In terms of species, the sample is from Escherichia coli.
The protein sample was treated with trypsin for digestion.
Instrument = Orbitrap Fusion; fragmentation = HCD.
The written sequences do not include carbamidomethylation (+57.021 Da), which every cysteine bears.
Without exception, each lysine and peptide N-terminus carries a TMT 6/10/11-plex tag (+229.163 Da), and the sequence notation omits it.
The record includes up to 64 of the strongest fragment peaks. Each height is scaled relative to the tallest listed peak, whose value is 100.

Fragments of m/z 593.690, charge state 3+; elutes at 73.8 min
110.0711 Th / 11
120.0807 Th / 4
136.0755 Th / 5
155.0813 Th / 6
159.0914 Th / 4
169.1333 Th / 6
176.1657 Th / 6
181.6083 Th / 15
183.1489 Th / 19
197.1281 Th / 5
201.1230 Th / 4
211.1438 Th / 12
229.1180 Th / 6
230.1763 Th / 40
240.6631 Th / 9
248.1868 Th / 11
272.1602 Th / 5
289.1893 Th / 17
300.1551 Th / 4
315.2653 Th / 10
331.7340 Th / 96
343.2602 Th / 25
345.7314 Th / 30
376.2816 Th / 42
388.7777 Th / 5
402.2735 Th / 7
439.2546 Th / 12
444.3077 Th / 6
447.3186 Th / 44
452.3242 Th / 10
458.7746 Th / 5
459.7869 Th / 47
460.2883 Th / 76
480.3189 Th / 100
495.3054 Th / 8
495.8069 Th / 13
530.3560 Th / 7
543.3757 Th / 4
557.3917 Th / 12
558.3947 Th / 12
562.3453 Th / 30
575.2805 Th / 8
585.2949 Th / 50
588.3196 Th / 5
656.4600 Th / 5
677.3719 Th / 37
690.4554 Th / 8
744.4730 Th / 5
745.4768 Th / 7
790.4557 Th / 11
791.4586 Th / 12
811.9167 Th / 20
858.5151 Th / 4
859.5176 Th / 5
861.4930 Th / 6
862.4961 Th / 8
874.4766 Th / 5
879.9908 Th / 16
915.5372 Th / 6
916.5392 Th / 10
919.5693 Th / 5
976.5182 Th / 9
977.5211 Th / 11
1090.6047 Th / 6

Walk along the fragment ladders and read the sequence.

The precursor ion at m/z 593.690 carries charge 3+, so its neutral mass is 1778.048 Da.

We read the y series from the C-terminus, starting from water plus a proton (19.018):
y1 376.2816: +357.2638 = K(+229.16)
y2 447.3186: +71.0370 = A
y3 562.3453: +115.0267 = D
y4 677.3719: +115.0266 = D
y5 790.4557: +113.0838 = L/I
y6 861.4930: +71.0373 = A
y7 976.5182: +115.0252 = D
The whole peptide (MH+) lies 802.54 above the last y ion, matching an unassigned stretch

b ladder as read from the N-terminus, with a proton (1.007) as the base:
b1 343.2602: +342.2529 = L/I with the terminal +229.16
b2 480.3189: +137.0587 = H
b4 690.4554: +210.1365 = possibly L/I + P

b 690.4554 plus y 976.5182 differs from the neutral mass plus two protons by 113.09 = L/I

These singly charged ions give only part of the sequence: LH{210.1365}LDALDDAK. I and L are not distinguished.

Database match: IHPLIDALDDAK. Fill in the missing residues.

210.1365: PL, 210.137 by calculation
The whole peptide comes to 1778.034 Da, against 1778.048 measured.

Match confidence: secure
Annotation:
110.0711,imm(H)
183.1489,int. PL-CO
201.1230,int. ID-CO
211.1438,int. PL
229.1180,int. ID
240.6631,b(2)++
289.1893,b(3)++
300.1551,int. IDA
315.2653,a(1)
343.2602,b(1)
345.7314,b(4)++
376.2816,y(1)
402.2735,b(5)++
447.3186,y(2)
452.3242,a(2)
459.7869,b(6)++
480.3189,b(2)
495.3054,b(7)++
562.3453,y(3)
677.3719,y(4)
690.4554,b(4)
790.4557,y(5)
861.4930,y(6)
976.5182,y(7)